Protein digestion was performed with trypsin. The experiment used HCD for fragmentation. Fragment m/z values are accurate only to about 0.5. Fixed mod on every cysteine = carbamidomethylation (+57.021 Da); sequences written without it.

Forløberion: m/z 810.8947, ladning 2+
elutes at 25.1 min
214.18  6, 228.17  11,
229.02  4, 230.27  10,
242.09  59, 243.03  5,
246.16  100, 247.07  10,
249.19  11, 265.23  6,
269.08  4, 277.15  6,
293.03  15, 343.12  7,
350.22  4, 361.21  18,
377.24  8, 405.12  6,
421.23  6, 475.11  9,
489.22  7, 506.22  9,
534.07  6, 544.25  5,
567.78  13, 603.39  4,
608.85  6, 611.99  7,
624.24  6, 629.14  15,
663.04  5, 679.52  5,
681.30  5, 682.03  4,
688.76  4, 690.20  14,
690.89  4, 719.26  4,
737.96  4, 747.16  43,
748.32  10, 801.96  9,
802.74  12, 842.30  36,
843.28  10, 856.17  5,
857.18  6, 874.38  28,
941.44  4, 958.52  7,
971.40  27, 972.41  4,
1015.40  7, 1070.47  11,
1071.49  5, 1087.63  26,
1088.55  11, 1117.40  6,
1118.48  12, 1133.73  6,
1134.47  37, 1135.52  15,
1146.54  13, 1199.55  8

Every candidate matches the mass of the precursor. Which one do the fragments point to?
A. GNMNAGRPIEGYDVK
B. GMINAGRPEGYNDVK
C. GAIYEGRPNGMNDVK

The answer is GAIYEGRPNGMNDVK, option C. How many b and y ions match? 6 for A, 11 for B and 18 for C.

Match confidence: firm, 99%
What each peak is: 214.18 -> a3, 228.17 -> y2-H2O, 242.09 -> b3, 246.16 -> y2, 343.12 -> y3-H2O, 361.21 -> y3, 377.24 -> a4, 405.12 -> b4, 475.11 -> y4, 506.22 -> a5, 544.25 -> y10++, 608.85 -> y11++, 690.20 -> y12++, 747.16 -> y13++, 801.96 -> precursor-H2O++, 874.38 -> y8, 941.44 -> b9-NH3, 958.52 -> b9, 1015.40 -> b10, 1070.47 -> y10-NH3, 1071.49 -> y10-NH3 13C, 1087.63 -> y10, 1088.55 -> y10 13C, 1118.48 -> a11, 1146.54 -> b11, 1199.55 -> y11-NH3